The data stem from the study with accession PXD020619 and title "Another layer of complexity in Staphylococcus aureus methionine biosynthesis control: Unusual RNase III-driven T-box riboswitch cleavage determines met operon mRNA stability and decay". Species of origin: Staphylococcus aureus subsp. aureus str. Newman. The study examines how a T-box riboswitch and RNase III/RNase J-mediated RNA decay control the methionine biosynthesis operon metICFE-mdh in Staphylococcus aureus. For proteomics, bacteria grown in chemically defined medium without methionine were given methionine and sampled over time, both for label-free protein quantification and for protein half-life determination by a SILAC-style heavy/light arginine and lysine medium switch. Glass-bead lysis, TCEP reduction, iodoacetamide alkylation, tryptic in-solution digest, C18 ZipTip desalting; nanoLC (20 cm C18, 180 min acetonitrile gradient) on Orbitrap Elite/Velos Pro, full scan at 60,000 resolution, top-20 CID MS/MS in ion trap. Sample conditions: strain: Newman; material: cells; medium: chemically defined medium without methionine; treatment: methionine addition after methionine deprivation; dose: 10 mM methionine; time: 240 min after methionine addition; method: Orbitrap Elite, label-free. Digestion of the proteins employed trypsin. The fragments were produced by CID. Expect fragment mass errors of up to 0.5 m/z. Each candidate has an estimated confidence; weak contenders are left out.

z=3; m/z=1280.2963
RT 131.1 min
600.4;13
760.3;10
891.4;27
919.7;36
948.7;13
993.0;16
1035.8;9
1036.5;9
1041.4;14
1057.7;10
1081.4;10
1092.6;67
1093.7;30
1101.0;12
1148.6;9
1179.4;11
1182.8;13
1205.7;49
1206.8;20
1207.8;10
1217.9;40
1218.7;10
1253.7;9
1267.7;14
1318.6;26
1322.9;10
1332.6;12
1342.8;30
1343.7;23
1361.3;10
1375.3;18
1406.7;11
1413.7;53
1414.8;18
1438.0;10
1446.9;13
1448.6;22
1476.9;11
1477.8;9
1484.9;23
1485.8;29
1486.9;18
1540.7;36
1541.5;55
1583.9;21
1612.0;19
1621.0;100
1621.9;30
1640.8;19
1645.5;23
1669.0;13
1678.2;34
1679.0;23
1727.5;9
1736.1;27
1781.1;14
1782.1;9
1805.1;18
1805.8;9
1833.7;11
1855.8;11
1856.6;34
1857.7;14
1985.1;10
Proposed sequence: KLQDDC(+57.02)PSAYQVAYSEFGPVVAAHLGSGGLGLGYVGR 0.98
Mods: carbamidomethylation on C6
Formula: C171H260N46O53S
Protein: Uncharacterized protein (NWMN_0718, A0A0H3K6S0)
Ion assignments: 600.4 = b(5) | 760.3 = b(6) | 948.7 = y(10) | 993.0 = y(21)²⁺ or b(17)-H2O²⁺ | 1035.8 = y(11) | 1092.6 = y(12) | 1093.7 = y(12) 13C | 1101.0 = y(23)²⁺ | 1205.7 = y(13) | 1206.8 = y(13) 13C | 1217.9 = y(25)²⁺ | 1267.7 = y(26)²⁺ | 1342.8 = y(14) | 1343.7 = y(14) 13C | 1413.7 = y(15) | 1414.8 = y(15) 13C | 1448.6 = y(29)²⁺ | 1476.9 = b(13) | 1477.8 = b(13) 13C | 1484.9 = y(16) | 1540.7 = y(31)²⁺ | 1583.9 = y(17) | 1669.0 = y(33)-H2O²⁺ | 1678.2 = y(33)²⁺ | 1855.8 = b(16) or y(36)²⁺